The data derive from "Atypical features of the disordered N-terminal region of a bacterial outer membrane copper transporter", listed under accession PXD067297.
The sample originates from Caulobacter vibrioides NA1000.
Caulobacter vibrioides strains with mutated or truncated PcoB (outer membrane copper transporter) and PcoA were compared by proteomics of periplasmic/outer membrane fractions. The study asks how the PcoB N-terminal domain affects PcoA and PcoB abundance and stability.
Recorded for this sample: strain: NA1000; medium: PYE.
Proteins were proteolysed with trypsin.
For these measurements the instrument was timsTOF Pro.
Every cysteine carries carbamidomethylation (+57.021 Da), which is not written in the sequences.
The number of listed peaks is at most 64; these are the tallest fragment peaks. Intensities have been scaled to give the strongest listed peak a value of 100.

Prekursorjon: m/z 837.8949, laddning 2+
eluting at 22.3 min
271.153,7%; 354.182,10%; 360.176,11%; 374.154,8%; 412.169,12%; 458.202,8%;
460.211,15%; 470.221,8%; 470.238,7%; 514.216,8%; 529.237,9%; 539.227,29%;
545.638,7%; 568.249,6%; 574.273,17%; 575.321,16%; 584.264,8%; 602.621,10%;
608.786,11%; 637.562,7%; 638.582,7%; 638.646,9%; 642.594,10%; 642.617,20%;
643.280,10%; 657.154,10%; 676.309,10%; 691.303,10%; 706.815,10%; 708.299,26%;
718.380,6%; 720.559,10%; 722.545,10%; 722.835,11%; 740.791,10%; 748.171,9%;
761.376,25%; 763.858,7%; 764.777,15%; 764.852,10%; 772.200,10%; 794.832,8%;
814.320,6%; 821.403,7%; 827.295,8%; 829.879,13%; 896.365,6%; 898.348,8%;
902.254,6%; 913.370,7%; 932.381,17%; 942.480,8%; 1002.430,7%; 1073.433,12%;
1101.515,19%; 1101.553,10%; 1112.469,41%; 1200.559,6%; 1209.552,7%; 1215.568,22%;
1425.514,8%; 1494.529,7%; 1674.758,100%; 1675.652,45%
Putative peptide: VMGATNPENADEGTIR
Reliability: 0.75
Next best: none of these [0.25]
Precursor neutral mass: 1673.775 Da
Ion assignments: 574.273 = b6, 575.321 = y5, 722.835 = y14(2+), 761.376 = y7, 1101.515 = y10, 1215.568 = y11